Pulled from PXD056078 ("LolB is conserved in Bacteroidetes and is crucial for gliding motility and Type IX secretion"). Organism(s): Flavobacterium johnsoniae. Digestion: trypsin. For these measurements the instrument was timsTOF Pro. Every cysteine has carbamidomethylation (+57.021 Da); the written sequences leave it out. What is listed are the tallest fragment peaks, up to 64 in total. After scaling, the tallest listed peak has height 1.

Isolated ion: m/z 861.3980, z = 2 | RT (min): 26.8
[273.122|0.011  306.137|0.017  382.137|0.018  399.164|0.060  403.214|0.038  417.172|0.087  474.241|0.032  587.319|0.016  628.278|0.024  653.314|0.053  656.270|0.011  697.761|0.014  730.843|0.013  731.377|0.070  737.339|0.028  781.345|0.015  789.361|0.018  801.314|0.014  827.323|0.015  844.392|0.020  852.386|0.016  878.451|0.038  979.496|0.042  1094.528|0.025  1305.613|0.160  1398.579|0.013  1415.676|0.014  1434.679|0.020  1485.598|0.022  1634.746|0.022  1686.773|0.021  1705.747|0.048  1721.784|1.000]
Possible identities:
- SGSGQPNDTFGSLAGGNR, probability 0.99
Modifications: none
Elemental formula: C69H108N24O28
Calculated monoisotopic mass: 1720.7765 Da
Bonds covered: 9 of 17
Organism: Flavobacterium johnsoniae
Precursor neutral mass: 1720.781 Da
Termini: one end was not made by the enzyme
Residues the ladder does not order: S3-Q5, P6-N7, G11-S12, A14-R18
Peak identities:
[273.122|0.011 [unknown]  306.137|0.017 [unknown]  382.137|0.018 [unknown]  399.164|0.060 [b5-H2O+]  403.214|0.038 [unknown]  417.172|0.087 [b5+]  474.241|0.032 [y5+]  587.319|0.016 [y6+]  628.278|0.024 [b7+]  653.314|0.053 [y13++]  656.270|0.011 [unknown]  697.761|0.014 [unknown]  730.843|0.013 [unknown]  731.377|0.070 [y8+]  737.339|0.028 [y15-NH3++]  781.345|0.015 [unknown]  789.361|0.018 [y16++]  801.314|0.014 [unknown]  827.323|0.015 [b9-NH3+]  844.392|0.020 [unknown]  852.386|0.016 [p-H2O++]  878.451|0.038 [y9+]  979.496|0.042 [y10+]  1094.528|0.025 [y11+]  1305.613|0.160 [y13+]  1398.579|0.013 [unknown]  1415.676|0.014 [y14-H2O+]  1434.679|0.020 [unknown]  1485.598|0.022 [unknown]  1634.746|0.022 [y17+]  1686.773|0.021 [unknown]  1705.747|0.048 [unknown]  1721.784|1.000 [p+]]